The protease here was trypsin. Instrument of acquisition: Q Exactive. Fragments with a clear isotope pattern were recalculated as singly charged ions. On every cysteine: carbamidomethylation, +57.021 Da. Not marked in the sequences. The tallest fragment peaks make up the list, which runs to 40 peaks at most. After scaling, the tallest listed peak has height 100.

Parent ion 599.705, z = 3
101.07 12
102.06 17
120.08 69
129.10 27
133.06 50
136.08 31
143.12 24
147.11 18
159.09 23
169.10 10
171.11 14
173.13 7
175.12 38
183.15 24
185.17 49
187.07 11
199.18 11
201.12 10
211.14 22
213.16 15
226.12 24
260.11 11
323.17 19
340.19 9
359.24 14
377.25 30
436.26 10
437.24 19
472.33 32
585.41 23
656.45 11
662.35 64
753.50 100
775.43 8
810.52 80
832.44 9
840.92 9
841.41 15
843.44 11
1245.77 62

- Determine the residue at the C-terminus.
  Arginine, written R.

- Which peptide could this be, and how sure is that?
  LVPLEPPQIGPALLALR
Confidence: 99%

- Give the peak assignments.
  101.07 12 imm(Q)
102.06 17 imm(E)
120.08 69 none
129.10 27 none
133.06 50 none
136.08 31 none
143.12 24 internal-IG-CO
147.11 18 none
159.09 23 none
169.10 10 internal-PA
171.11 14 internal-IG
173.13 7 none
175.12 38 y1
183.15 24 internal-PL-CO
185.17 49 a2
187.07 11 none
199.18 11 none
201.12 10 none
211.14 22 internal-PL
213.16 15 b2
226.12 24 internal-PQ
260.11 11 none
323.17 19 internal-PPQ
340.19 9 internal-PLE
359.24 14 y3
377.25 30 y7 2+
436.26 10 internal-PPQI
437.24 19 internal-PLEP
472.33 32 y4
585.41 23 y5
656.45 11 y6
662.35 64 internal-PLEPPQ
753.50 100 y7
775.43 8 none
810.52 80 y8
832.44 9 none
840.92 9 none
841.41 15 none
843.44 11 none
1245.77 62 y12

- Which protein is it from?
  tRNA nucleotidyltransferase, putative (Tb09.211.0590, Q38E99), residues 401 to 417.

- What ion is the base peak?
  That's y7 at m/z 753.50, in other words the last 7 residues (PALLALR), charge 1+.

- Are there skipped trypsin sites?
  Missed sites: 0.